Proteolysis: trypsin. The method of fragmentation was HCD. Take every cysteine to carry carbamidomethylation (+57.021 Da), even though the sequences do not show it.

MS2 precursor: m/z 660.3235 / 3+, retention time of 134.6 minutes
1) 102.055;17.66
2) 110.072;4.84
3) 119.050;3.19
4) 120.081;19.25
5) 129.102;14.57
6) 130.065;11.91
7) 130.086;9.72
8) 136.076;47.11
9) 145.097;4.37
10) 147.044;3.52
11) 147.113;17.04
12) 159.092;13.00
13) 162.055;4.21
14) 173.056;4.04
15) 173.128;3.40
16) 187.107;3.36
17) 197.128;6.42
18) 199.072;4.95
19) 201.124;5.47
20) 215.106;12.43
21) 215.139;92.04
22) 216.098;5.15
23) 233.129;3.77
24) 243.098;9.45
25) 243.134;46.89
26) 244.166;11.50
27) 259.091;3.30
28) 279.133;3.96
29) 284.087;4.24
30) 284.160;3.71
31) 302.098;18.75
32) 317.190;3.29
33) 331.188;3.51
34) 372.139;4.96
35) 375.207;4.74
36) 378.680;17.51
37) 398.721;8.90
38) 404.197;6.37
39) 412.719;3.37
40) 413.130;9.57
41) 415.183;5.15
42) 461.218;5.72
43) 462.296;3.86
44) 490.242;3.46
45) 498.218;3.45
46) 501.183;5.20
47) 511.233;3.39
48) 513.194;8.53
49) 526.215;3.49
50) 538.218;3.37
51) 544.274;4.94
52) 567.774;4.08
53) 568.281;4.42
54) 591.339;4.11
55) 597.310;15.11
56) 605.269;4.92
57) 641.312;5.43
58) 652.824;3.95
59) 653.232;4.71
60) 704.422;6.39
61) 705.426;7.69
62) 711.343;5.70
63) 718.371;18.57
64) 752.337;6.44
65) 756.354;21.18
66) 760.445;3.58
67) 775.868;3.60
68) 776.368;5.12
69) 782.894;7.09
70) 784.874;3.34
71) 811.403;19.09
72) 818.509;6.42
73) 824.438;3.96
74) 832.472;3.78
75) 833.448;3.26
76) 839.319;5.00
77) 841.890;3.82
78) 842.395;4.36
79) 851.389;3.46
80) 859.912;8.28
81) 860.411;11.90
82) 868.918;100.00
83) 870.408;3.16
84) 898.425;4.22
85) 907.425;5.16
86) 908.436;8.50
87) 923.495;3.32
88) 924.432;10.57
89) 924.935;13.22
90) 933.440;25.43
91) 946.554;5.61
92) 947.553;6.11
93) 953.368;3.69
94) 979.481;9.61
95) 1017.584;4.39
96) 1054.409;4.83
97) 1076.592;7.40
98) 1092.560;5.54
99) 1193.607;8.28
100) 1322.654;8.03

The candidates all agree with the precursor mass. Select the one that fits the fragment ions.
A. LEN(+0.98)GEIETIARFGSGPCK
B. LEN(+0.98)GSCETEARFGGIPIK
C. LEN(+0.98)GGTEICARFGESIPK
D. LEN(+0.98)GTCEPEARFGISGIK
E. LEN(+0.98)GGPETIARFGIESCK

Select A (LEN(+0.98)GEIETIARFGSGPCK). How many b and y ions match? 19 for A, 7 for B, 8 for C, 7 for D and 7 for E.

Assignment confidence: high
Fragment ions:
- y1 +K, 147.113
- y3 +PC, 404.197
- y4 +G, 461.218
- y6 +GS, 605.269
- y7 +F, 752.337
- y8 +R, 908.436
- y9 +A, 979.481
- y9^2+, 490.242
- y10 +I, 1092.560
- y11 +T, 1193.607
- y11^2+, 597.310
- y12 +E, 1322.654
- y13^2+ +I, 718.371
- y14^2+ +E, 782.894
- y15^2+ +G, 811.403
- y16^2+ +N(+0.98), 868.918
- y17^2+ +E, 933.440
- b2 +LE, 243.134
- b4 +N(+0.98)G, 415.183
- y1-18, 129.102
- y1-17, 130.086
- y12-18^2+, 652.824
- y16-18^2+, 859.912
- y16-17^2+, 860.411
- y17-18^2+, 924.432
- y17-17^2+, 924.935
- b5-18, 526.215
- a2, 215.139
- internal N(+0.98)G, 173.056
- internal EN(+0.98)G-18, 284.087
- internal EN(+0.98)G, 302.098
- E immonium, 102.055
- F immonium, 120.081